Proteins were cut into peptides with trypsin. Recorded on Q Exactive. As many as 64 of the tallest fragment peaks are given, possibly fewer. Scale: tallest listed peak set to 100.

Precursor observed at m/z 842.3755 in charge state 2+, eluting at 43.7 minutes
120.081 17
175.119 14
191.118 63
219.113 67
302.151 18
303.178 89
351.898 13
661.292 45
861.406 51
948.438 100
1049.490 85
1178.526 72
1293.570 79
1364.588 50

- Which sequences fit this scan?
  AFTADETSSLDQDQR - near certain

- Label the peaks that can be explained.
  175.119: y1+, 303.178: y2+, 661.292: y5+, 861.406: y7+, 948.438: y8+, 1049.490: y9+, 1178.526: y10+, 1293.570: y11+, 1364.588: y12+, 219.113: b2+, 302.151: b3-H2O+, 191.118: a2+, 120.081: Imm-F

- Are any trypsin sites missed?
  Missed sites: 0.

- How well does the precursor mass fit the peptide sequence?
  The error is -1.1 ppm relative to the theoretical m/z of 842.3765.

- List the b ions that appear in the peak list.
  b2.

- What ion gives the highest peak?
  What appears at m/z 948.438 is y8+, namely the last 8 residues (SSLDQDQR), charge 1+.